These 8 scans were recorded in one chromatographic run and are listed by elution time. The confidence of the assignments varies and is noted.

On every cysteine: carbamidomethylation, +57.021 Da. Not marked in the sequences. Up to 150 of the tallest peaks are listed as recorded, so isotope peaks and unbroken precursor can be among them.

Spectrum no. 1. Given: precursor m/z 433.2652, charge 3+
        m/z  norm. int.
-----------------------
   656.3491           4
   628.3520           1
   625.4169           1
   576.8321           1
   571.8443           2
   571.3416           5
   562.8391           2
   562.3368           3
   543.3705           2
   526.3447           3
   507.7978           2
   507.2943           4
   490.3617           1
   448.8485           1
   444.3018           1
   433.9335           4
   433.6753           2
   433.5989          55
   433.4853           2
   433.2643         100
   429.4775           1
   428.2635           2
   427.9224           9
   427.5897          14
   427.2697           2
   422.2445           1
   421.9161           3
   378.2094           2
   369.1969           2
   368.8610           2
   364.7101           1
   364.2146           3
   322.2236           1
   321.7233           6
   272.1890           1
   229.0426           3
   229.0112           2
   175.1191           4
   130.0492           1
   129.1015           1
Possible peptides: {"KRNQEVVLRR": "99%"}
Mods: none | Calculated mass: 1296.7739 Da | Explained intensity: 85% | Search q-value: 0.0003
Explained peaks: 175.1191 (y1) | 272.1890 (y4^2+) | 321.7233 (y5^2+) | 322.2236 (y5^2+ iso1) | 378.2094 (b6^2+) | 427.5897 (precursor-17^3+) | 427.9224 (precursor-17^3+ iso1) | 433.2643 (precursor^3+) | 433.5989 (precursor^3+ iso1) | 433.9335 (precursor^3+ iso2) | 444.3018 (y3) | 507.2943 (y8^2+) | 507.7978 (y8^2+ iso1) | 526.3447 (y4-17) | 543.3705 (y4) | 562.3368 (b9^2+) | 562.8391 (b9^2+ iso1) | 576.8321 (y9-17^2+) | 625.4169 (y5-17) | 628.3520 (a5) | 656.3491 (b5)

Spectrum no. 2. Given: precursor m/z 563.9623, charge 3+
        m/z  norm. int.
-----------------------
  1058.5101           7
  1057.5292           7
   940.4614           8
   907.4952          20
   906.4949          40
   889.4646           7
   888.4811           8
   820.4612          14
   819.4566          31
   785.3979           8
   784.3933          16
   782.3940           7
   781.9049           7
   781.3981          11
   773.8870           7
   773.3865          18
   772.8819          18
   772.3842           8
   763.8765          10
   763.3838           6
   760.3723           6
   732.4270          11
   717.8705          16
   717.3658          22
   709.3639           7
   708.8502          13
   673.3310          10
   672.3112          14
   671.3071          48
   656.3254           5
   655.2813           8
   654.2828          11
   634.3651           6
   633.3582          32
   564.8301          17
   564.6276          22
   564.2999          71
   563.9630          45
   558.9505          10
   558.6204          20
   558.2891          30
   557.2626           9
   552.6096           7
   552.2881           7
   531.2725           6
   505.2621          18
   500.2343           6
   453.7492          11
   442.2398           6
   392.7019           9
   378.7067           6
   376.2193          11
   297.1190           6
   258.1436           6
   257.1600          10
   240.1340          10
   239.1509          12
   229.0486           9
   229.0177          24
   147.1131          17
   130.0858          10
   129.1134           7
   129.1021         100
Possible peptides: {"KQGQDNLSSVKETQK": "99%"}
Mods: none | Calculated mass: 1688.8693 Da | Explained intensity: 83% | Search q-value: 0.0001
Explained peaks: 129.1021 (y1-18) | 130.0858 (y1-17) | 147.1131 (y1) | 239.1509 (b2-18) | 240.1340 (b2-17) | 257.1600 (b2) | 258.1436 (y2-17) | 376.2193 (y3) | 392.7019 (b7^2+) | 442.2398 (b4) | 453.7492 (y8^2+) | 505.2621 (y4) | 557.2626 (b5) | 558.2891 (precursor-17^3+) | 558.6204 (precursor-17^3+ iso1) | 558.9505 (precursor-17^3+ iso2) | 563.9630 (precursor^3+) | 564.2999 (precursor^3+ iso1) | 633.3582 (y5) | 634.3651 (y5 iso1) | 654.2828 (b6-17) | 655.2813 (b6-17 iso1) | 671.3071 (b6) | 672.3112 (b6 iso1) | 708.8502 (y13-17^2+) | 717.3658 (y13^2+) | 717.8705 (y13^2+ iso1) | 732.4270 (y6) | 763.3838 (b14-18^2+) | 763.8765 (b14-17^2+) | 772.3842 (b14^2+) | 772.8819 (y14-17^2+) | 773.3865 (y14-17^2+ iso1) | 773.8870 (y14-17^2+ iso2) | 781.3981 (y14^2+) | 781.9049 (y14^2+ iso1) | 784.3933 (b7) | 785.3979 (b7 iso1) | 819.4566 (y7) | 820.4612 (y7 iso1) | 888.4811 (y8-18) | 889.4646 (y8-17) | 906.4949 (y8) | 907.4952 (y8 iso1) | 1057.5292 (b10)

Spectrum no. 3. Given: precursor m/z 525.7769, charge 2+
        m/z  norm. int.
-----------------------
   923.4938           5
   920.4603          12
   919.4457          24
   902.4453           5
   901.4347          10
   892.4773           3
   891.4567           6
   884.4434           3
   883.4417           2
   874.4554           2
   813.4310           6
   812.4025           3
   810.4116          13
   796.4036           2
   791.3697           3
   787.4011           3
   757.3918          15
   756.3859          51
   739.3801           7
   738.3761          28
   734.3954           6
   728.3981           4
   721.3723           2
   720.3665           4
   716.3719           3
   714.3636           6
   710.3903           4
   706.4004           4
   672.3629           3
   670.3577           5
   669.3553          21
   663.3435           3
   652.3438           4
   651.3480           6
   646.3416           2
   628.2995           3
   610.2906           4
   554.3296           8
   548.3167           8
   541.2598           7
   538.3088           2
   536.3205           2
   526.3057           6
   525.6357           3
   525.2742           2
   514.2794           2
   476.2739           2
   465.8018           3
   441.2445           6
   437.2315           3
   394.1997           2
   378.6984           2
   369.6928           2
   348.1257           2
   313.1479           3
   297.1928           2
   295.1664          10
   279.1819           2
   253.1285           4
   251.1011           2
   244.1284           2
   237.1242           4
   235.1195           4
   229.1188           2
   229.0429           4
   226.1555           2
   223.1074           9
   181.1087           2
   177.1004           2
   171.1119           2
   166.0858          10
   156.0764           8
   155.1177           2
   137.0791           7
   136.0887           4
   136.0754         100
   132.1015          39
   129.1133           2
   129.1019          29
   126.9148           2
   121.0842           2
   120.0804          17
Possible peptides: {"KPAGSIDSYL": "99%"}
Mods: none | Calculated mass: 1049.5393 Da | Explained intensity: 62% | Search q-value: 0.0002
Explained peaks: 132.1015 (y1) | 136.0754 (Y immonium) | 137.0791 (Y immonium iso1) | 223.1074 (int SY-28) | 226.1555 (b2) | 229.1188 (int ID) | 251.1011 (int SY) | 279.1819 (b3-18) | 295.1664 (y2) | 297.1928 (b3) | 313.1479 (int PAGS) | 369.6928 (b8-18^2+) | 378.6984 (b8^2+) | 441.2445 (b5) | 536.3205 (b6-18) | 541.2598 (int PAGSID) | 554.3296 (b6) | 651.3480 (b7-18) | 669.3553 (b7) | 670.3577 (b7 iso1) | 728.3981 (a8) | 738.3761 (b8-18) | 739.3801 (b8-18 iso1) | 756.3859 (b8) | 757.3918 (b8 iso1) | 891.4567 (a9) | 901.4347 (b9-18) | 902.4453 (b9-18 iso1) | 919.4457 (b9)

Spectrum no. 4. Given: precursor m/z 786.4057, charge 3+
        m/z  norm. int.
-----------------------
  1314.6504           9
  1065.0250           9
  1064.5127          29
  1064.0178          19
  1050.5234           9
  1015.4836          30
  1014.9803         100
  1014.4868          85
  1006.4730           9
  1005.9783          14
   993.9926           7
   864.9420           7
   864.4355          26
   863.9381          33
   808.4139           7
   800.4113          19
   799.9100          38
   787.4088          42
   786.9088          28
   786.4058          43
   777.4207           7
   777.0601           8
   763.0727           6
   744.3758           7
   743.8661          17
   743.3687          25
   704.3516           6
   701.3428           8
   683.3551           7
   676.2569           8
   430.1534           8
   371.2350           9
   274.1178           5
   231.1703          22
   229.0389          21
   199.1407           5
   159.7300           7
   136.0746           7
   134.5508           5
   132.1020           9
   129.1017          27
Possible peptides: {"KEISQDSLAARDGNIQEGDVVL": "90%"}
Mods: none | Calculated mass: 2356.1870 Da | Explained intensity: 72% | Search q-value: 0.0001
Explained peaks: 132.1020 (y1) | 231.1703 (y2) | 430.1534 (int QEGD) | 701.3428 (b6) | 743.3687 (b14^2+) | 743.8661 (b14^2+ iso1) | 786.4058 (precursor^3+) | 799.9100 (b15^2+) | 800.4113 (b15^2+ iso1) | 863.9381 (b16^2+) | 864.4355 (b16^2+ iso1) | 864.9420 (b16^2+ iso2) | 993.9926 (y19^2+) | 1005.9783 (b19-17^2+) | 1006.4730 (b19-17^2+ iso1) | 1014.4868 (b19^2+) | 1014.9803 (b19^2+ iso1) | 1015.4836 (b19^2+ iso2) | 1050.5234 (y20^2+) | 1064.0178 (b20^2+) | 1064.5127 (b20^2+ iso1) | 1314.6504 (b12)

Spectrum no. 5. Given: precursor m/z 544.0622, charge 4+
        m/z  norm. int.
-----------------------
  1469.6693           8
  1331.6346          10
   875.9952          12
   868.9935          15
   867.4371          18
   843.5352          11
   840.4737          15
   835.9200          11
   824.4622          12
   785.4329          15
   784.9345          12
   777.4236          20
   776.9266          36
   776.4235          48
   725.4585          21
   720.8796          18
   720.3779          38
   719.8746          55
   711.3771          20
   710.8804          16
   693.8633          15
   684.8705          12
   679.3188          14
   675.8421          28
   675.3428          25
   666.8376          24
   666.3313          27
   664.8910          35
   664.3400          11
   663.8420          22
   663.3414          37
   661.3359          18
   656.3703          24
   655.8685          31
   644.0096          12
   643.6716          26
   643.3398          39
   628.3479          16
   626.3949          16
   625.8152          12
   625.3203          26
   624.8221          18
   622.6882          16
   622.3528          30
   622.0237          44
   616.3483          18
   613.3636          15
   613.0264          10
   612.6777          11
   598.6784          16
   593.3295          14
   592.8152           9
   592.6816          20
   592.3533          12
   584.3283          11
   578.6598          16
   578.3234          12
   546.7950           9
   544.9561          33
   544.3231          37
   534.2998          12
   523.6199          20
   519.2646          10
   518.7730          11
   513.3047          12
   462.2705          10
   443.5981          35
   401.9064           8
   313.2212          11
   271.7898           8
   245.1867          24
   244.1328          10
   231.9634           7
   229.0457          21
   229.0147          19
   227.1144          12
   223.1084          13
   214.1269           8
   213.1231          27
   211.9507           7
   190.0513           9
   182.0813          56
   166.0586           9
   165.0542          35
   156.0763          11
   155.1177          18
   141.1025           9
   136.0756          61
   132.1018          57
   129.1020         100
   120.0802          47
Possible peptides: {"KDIIRQPSEEEIIKLAPPP": "99%"}
Mods: none | Calculated mass: 2172.2154 Da | Explained intensity: 26% | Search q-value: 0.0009
Explained peaks: 213.1231 (y2) | 214.1269 (y2 iso1) | 244.1328 (b2) | 534.2998 (b9^2+) | 622.0237 (b16^3+) | 622.3528 (b16^3+ iso1) | 622.6882 (b16^3+ iso2) | 626.3949 (b5) | 663.3414 (b11^2+) | 663.8420 (b11^2+ iso1) | 664.3400 (b11^2+ iso2) | 710.8804 (b12-18^2+) | 711.3771 (b12-17^2+) | 719.8746 (b12^2+) | 720.3779 (b12^2+ iso1) | 720.8796 (b12^2+ iso2) | 776.4235 (b13^2+) | 776.9266 (b13^2+ iso1) | 777.4236 (b13^2+ iso2) | 840.4737 (b14^2+)

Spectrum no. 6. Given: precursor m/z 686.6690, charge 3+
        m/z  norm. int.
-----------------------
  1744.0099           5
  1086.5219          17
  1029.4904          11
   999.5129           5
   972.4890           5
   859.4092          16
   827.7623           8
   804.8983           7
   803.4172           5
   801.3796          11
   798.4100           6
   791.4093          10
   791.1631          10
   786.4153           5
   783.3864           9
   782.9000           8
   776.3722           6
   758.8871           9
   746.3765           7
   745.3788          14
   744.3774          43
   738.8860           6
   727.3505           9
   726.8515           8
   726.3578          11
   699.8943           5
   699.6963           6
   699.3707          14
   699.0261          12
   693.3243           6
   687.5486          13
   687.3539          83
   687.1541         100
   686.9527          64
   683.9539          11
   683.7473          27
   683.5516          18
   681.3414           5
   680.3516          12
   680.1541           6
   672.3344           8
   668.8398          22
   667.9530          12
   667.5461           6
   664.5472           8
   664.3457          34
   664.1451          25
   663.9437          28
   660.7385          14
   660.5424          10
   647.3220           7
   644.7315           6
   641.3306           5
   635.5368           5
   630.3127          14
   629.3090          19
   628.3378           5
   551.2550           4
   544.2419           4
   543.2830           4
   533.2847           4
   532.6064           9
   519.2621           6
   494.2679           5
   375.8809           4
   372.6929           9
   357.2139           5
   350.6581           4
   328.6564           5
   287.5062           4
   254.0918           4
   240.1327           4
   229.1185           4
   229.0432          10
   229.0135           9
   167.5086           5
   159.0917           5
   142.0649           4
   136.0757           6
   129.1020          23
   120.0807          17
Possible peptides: {"KEVWEELDGLDPNRFNP": "99%"}
Mods: none | Calculated mass: 2056.9854 Da | Explained intensity: 22% | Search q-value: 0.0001
Explained peaks: 120.0807 (F immonium) | 159.0917 (W immonium) | 240.1327 (b2-18) | 357.2139 (b3) | 372.6929 (y6^2+) | 533.2847 (y4) | 543.2830 (b4) | 544.2419 (int EVWE) | 629.3090 (y11^2+) | 647.3220 (y5) | 672.3344 (b5) | 727.3505 (y6-17) | 744.3774 (y6) | 745.3788 (y6 iso1) | 746.3765 (y6 iso2) | 801.3796 (b6) | 859.4092 (y7) | 972.4890 (y8) | 1029.4904 (b8) | 1086.5219 (b9)

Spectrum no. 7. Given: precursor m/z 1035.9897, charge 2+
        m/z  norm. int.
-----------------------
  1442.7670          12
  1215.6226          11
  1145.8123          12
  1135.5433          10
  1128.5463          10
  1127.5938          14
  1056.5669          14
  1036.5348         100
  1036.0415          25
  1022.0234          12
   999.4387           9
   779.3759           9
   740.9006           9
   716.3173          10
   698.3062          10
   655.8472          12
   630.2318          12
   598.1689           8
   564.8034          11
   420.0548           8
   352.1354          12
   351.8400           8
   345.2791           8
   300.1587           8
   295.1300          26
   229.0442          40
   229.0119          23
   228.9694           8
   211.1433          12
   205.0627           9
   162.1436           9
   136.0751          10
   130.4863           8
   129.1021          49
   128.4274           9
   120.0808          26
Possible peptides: {"KVPSTETEALASNLM[+15.9949]GMFE": "35%", "KVPSTETEALASNLMGM[+15.9949]FE": "25%", "something unlisted": "40%"}
Same sequence; the site is what is uncertain.
Explained peaks for the first candidate: 120.0808 (F immonium) | 211.1433 (b2-17) | 295.1300 (y2) | 630.2318 (y5) | 1056.5669 (b10) | 1127.5938 (b11) | 1135.5433 (y11-64)

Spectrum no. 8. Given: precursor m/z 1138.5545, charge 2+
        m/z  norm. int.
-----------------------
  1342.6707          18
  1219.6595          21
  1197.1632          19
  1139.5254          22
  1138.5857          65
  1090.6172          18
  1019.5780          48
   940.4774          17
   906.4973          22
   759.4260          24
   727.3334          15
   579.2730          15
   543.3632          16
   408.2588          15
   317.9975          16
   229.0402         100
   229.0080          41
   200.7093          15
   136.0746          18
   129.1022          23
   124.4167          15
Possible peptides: {"KTISLTDFLAEDGGTGGGSTYVS": "90%"}
Mods: none | Calculated mass: 2275.0856 Da | Explained intensity: 29% | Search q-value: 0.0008
Explained peaks: 136.0746 (Y immonium) | 727.3334 (y8) | 759.4260 (b7) | 906.4973 (b8) | 1019.5780 (b9) | 1090.6172 (b10) | 1219.6595 (b11)

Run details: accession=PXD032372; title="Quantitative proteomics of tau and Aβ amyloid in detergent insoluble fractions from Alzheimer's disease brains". The specimen is from Homo sapiens. Experimental condition: material: frontal cortex; clinical group: Alzheimer's disease. Protein cleavage by Lys-N. Run on Orbitrap Eclipse, fragmented with HCD.